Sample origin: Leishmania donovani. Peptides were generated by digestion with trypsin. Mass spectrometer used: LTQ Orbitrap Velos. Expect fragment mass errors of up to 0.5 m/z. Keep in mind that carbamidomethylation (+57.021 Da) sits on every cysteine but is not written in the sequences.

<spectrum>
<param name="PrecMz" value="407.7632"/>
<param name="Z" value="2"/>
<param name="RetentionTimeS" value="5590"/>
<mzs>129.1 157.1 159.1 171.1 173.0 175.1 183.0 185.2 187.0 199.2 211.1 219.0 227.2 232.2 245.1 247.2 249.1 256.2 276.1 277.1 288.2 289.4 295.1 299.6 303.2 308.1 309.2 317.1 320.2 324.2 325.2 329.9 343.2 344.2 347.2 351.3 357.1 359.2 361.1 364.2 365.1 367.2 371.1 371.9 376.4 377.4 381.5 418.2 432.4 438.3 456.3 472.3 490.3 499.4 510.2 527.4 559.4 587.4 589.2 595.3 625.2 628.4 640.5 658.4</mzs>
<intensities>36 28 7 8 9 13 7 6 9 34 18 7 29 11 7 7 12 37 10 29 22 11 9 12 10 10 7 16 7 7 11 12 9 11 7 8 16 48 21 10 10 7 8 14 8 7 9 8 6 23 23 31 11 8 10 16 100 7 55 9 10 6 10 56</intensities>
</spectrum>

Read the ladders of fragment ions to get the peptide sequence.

The precursor's neutral mass is 813.512 Da, given m/z 407.7632 and charge 2+.

The y ions, taken from the C-terminus, build up from water plus a proton (19.018):
y1 175.1: +156.1 = R
y2 288.2: +113.1 = L/I
y3 359.2: +71.0 = A
y4 472.3: +113.1 = L/I
y5 559.4: +87.1 = S
y6 658.4: +99.0 = V
The last y ion falls 156.1 short of MH+, which corresponds to maybe R, or G + V; order not shown

From the N-terminus, the b series, with one proton (1.007) as its origin:
b 157.1: +156.1 = maybe R, or G + V; order not shown
b 256.2: +99.1 = V
b 343.2: +87.0 = S
b 456.3: +113.1 = L/I
b 527.4: +71.1 = A
b 640.5: +113.1 = L/I
Going from the last b ion to the whole peptide (MH+ minus water): 156.0 = R

Partial sequence: <156.1>VSLALR. Each L may be isoleucine.

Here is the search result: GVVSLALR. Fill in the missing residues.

156.1 = GV (calculated 156.090)
Calculated mass 813.507 Da; observed 813.512 Da.

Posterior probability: 99%
Annotated peaks:
m/z 129.1: a2
m/z 157.1: b2
m/z 175.1: y1
m/z 256.2: b3
m/z 288.2: y2
m/z 325.2: b4-H2O
m/z 329.9: y6++
m/z 343.2: b4
m/z 359.2: y3
m/z 438.3: b5-H2O
m/z 456.3: b5
m/z 472.3: y4
m/z 527.4: b6
m/z 559.4: y5
m/z 640.5: b7
m/z 658.4: y6